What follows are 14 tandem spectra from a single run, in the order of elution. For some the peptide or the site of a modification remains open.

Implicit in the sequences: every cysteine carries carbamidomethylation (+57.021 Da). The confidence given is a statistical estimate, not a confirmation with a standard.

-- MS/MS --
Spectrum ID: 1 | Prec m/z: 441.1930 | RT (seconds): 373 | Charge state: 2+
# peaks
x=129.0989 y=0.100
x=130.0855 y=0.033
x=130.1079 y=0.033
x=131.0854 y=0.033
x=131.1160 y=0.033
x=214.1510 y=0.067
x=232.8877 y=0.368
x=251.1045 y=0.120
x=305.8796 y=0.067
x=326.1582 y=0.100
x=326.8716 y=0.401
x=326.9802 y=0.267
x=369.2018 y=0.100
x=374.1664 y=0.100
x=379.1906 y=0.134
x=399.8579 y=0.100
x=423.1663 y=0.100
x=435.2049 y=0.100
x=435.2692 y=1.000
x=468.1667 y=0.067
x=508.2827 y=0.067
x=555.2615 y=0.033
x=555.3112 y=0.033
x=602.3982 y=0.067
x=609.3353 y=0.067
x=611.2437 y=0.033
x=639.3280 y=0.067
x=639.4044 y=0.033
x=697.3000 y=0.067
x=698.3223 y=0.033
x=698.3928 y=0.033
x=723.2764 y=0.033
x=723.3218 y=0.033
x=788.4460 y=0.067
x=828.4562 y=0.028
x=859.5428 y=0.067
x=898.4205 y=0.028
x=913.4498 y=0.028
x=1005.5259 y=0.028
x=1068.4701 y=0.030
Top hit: unidentified

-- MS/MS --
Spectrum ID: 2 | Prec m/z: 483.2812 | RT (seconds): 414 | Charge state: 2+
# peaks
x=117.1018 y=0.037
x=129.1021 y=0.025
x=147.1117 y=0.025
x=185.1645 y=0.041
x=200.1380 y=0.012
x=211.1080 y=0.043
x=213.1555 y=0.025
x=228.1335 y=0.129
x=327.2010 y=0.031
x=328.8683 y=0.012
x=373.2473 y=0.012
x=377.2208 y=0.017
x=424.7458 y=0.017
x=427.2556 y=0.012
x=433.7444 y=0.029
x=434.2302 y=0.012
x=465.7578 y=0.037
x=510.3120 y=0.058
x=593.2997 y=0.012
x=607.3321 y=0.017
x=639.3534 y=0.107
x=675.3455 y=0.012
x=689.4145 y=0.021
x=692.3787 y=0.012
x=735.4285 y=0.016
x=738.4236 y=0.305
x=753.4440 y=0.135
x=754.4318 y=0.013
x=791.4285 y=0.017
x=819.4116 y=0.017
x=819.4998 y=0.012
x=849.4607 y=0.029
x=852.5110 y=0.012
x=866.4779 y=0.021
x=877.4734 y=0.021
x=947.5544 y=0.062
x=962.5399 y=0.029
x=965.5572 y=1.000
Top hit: VQVEHVVR (prob. 0.99)
Theoretical neutral mass: 964.5454 Da; Mass error: +2.5 ppm; Cleavages seen: 7 of 7
Peak annotations: 738.42 [y6], 228.13 [b2], 639.35 [y5], 510.31 [y4], 211.11 [b2-NH3], 327.20 [b3], 433.74 [y7++], 849.46 [y7-NH3], 866.48 [y7], 791.43 [b7], 200.14 [a2], 593.30 [b5], 675.35 [b6-NH3], 692.38 [b6]

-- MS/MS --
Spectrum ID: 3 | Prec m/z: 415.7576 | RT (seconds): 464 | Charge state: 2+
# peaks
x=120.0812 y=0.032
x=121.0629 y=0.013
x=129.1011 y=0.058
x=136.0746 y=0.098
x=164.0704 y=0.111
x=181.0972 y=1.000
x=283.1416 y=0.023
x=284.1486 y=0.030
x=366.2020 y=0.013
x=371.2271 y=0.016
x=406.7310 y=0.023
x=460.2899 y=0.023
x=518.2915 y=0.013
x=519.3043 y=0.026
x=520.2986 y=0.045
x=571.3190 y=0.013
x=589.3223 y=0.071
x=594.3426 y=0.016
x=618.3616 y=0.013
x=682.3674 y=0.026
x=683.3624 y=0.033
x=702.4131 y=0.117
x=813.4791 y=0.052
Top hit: KLELTAR (prob. 0.80)
Peak annotations: 702.41 [y6], 589.32 [y5], 460.29 [y4], 371.23 [b3], 571.32 [y5-H2O]

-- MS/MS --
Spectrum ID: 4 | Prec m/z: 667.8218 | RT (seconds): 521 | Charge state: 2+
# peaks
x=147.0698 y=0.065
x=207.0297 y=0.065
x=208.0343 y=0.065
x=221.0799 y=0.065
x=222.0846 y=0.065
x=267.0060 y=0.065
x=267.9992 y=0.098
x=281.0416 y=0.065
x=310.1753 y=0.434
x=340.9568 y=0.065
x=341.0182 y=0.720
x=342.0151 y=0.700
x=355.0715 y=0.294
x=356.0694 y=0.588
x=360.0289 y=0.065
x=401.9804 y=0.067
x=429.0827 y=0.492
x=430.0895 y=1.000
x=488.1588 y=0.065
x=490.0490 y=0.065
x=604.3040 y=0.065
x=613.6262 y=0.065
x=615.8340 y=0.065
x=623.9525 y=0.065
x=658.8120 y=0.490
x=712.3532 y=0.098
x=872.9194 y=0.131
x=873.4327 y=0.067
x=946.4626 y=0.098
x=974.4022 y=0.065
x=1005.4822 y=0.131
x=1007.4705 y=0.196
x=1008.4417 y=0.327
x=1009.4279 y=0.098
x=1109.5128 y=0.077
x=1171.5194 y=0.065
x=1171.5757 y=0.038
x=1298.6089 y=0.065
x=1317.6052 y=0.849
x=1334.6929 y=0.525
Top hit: QPYPHTSVDYK (prob. 0.70)
Peak annotations: 658.81 [precursor-H2O++], 310.18 [y2], 1008.44 [b9-NH3], 1007.47 [b9-H2O], 712.35 [y6], 946.46 [y8], 1109.51 [y9], 1171.52 [b10-NH3]

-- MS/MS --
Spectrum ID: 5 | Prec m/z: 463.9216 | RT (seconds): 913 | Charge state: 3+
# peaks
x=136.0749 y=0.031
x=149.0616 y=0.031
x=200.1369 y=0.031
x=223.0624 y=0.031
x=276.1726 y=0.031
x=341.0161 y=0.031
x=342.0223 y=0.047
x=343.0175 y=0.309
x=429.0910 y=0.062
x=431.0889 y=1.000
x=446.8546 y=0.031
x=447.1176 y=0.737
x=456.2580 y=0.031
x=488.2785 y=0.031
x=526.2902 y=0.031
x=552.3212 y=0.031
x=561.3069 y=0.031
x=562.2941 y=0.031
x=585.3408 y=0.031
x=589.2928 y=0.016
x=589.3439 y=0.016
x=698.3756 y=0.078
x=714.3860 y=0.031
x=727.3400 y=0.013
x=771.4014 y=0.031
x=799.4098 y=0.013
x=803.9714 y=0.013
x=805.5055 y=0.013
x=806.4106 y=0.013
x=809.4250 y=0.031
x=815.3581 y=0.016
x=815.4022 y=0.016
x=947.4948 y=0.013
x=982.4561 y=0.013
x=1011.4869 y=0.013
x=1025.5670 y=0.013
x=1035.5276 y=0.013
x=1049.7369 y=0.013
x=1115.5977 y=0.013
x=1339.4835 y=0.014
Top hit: NLHTLPEYFKK (prob. 0.60)
Peak annotations: 136.07 [Y immonium], 200.14 [a2], 561.31 [b5-H2O], 562.29 [b5-NH3], 585.34 [y4], 714.39 [y5], 1025.57 [y8]

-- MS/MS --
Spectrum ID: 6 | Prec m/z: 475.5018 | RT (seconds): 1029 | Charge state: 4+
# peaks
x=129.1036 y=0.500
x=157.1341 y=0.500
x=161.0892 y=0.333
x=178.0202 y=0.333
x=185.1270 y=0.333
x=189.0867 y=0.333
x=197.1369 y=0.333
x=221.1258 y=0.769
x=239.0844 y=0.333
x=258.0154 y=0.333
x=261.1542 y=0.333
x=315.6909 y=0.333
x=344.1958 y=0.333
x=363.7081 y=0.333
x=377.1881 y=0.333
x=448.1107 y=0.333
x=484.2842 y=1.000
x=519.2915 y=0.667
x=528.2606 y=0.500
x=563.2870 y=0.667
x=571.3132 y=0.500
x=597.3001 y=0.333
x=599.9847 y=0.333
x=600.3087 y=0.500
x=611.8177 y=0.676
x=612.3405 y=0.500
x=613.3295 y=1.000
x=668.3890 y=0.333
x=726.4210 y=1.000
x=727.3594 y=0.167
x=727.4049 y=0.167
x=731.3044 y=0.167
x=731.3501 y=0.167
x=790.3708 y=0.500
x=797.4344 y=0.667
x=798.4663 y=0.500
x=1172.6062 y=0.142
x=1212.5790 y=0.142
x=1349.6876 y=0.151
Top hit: TSSKEQEAGALALESLHK (prob. 0.90)
Theoretical neutral mass: 1897.9745 Da; Mass error: +1.9 ppm; Cleavages seen: 6 of 17
Peak annotations: 484.28 [y4], 613.33 [y5], 726.42 [y6], 129.10 [y1-H2O], 790.37 [b7], 161.09 [a2], 189.09 [b2], 363.71 [y6++], 599.98 [y17+++], 1349.69 [y13-NH3]

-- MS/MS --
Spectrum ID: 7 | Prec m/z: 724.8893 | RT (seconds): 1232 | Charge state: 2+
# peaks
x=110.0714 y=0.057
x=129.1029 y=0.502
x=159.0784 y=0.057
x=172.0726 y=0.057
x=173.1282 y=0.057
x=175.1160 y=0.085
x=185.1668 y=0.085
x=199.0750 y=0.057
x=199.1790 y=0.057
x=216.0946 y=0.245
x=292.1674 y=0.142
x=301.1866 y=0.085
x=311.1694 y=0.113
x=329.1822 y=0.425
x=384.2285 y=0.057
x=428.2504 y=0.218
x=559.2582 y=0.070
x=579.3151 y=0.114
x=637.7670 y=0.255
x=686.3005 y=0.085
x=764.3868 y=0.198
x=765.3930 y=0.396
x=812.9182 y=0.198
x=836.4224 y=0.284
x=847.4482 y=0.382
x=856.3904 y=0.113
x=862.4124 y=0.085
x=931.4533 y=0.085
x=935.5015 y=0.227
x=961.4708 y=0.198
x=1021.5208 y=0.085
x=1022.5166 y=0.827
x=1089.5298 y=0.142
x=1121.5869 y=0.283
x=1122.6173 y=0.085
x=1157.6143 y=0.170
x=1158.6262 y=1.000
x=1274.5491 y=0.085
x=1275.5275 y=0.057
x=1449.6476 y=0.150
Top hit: no reliable match

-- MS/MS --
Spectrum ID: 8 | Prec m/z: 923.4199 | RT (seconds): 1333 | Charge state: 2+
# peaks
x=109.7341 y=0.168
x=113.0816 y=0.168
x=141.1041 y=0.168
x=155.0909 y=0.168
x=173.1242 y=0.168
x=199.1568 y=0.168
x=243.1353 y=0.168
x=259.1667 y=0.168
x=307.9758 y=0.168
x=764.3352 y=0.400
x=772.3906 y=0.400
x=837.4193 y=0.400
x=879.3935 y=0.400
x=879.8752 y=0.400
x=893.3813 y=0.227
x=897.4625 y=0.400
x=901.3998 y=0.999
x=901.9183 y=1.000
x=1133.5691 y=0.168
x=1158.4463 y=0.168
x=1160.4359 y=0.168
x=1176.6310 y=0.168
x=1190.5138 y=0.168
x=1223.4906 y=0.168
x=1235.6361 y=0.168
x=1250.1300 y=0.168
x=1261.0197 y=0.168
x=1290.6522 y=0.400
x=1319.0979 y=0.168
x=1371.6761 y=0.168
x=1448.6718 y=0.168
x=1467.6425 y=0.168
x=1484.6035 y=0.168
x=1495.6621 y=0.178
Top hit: unidentified

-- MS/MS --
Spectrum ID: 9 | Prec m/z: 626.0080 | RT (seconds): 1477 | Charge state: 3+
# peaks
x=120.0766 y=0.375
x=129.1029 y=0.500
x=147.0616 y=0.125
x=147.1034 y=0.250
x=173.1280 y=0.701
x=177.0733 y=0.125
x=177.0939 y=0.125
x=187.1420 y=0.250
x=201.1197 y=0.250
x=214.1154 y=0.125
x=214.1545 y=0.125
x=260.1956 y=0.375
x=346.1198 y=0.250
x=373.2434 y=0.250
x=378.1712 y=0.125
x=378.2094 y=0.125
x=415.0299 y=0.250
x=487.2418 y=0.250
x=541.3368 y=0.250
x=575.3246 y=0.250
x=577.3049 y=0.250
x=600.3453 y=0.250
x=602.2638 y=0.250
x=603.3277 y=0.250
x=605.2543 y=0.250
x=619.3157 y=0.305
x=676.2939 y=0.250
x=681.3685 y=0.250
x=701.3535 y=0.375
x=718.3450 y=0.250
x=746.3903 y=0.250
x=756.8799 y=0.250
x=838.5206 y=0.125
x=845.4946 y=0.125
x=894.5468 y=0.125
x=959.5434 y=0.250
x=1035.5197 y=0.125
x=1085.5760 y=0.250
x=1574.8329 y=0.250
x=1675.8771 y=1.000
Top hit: SLTLENMKDKLDVELK (prob. 0.60)
Peak annotations: 1675.88 [y14], 173.13 [a2], 260.20 [y2], 201.12 [b2], 603.33 [y5], 959.54 [y8], 1574.83 [y13]

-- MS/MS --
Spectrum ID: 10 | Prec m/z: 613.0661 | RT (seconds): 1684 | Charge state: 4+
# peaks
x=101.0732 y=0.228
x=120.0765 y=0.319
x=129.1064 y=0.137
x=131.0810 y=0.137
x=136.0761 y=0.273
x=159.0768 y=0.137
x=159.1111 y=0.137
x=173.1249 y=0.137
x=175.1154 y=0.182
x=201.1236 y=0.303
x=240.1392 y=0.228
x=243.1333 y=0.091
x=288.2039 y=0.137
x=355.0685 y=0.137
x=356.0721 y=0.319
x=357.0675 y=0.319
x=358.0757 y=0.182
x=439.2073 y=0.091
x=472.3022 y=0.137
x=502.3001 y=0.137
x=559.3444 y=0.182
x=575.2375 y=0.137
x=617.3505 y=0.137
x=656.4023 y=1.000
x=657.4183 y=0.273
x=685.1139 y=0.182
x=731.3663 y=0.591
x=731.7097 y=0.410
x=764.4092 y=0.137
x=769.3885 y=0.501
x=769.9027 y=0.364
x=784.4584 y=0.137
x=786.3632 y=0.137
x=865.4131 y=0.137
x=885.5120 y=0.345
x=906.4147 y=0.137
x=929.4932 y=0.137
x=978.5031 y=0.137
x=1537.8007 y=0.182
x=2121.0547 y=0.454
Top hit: ASVAGLNEHNVDRVADAIDEVVR (prob. 0.60)
Peak annotations: 731.37 [y20+++], 2121.05 [y19], 131.08 [a2], 159.08 [b2], 502.30 [y4], 764.41 [y21+++]

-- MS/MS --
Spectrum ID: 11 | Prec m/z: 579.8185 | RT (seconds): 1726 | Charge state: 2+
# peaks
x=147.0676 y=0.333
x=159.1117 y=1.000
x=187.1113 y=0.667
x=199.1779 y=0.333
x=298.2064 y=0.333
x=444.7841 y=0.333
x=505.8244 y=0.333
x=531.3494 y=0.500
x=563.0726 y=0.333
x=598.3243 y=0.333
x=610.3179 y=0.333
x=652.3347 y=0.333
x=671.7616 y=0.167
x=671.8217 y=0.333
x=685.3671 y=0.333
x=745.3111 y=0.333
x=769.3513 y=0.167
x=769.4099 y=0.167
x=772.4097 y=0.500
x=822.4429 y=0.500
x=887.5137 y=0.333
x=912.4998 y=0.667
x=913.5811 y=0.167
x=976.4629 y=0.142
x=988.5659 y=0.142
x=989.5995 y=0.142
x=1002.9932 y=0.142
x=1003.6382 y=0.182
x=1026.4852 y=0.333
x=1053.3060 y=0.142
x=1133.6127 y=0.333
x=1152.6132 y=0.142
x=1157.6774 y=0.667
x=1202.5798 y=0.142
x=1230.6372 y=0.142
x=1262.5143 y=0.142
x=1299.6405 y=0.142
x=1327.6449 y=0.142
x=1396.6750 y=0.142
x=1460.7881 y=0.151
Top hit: VFQVSFLYR (prob. 0.60)
Peak annotations: 912.50 [y7], 598.32 [y4], 685.37 [y5]

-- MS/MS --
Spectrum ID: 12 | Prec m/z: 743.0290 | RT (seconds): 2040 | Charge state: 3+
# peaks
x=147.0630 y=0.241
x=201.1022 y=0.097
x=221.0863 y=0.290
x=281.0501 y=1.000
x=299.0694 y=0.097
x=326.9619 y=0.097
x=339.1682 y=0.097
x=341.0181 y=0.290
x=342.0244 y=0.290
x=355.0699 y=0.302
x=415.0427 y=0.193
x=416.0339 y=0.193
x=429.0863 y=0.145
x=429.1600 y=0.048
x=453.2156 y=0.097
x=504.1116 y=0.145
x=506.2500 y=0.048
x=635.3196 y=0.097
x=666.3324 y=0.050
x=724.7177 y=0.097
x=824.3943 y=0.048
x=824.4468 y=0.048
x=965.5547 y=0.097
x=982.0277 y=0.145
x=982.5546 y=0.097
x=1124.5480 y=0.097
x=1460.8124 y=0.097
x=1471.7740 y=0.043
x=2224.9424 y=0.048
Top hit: no reliable match

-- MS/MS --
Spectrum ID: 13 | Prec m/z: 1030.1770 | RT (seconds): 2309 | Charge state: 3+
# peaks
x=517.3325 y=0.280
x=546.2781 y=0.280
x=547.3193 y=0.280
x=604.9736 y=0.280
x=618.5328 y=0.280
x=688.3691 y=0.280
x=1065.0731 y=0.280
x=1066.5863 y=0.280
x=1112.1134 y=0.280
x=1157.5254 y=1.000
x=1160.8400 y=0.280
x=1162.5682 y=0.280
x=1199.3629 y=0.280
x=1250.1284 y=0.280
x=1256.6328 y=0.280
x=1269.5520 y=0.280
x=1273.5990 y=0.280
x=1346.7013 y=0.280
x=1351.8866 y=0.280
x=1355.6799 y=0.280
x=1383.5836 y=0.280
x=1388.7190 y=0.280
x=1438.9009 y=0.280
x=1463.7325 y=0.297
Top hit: NSSNVEFPAVLDLSPYVVEPQDVDLDAR (prob. 0.60)
Peak annotations: 1157.53 [y10], 688.37 [y6], 1256.63 [y11], 1273.60 [b12], 1355.68 [y12]

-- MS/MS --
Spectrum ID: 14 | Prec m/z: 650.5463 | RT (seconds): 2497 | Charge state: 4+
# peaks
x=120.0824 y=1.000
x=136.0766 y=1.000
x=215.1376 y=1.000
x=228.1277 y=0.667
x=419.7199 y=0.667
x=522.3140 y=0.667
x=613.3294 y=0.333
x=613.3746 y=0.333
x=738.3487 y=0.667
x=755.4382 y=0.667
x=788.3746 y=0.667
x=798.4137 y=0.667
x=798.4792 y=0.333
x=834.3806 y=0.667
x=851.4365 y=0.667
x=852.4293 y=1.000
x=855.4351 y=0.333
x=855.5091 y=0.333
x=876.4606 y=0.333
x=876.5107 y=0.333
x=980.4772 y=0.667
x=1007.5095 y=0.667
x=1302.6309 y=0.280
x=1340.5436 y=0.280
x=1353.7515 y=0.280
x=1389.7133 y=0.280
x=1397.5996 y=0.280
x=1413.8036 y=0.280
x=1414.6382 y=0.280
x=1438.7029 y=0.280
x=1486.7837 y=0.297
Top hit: unidentified

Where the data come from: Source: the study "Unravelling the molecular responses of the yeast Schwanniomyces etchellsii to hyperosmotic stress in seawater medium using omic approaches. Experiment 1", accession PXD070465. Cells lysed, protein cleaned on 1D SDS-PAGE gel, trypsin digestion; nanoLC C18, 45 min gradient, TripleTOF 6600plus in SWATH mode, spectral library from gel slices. Sample details: organism: Schwanniomyces etchellsii; strain: CECT 11406; material: yeast cells. Protease: trypsin. Tandem mass spectra were obtained on TripleTOF 6600+.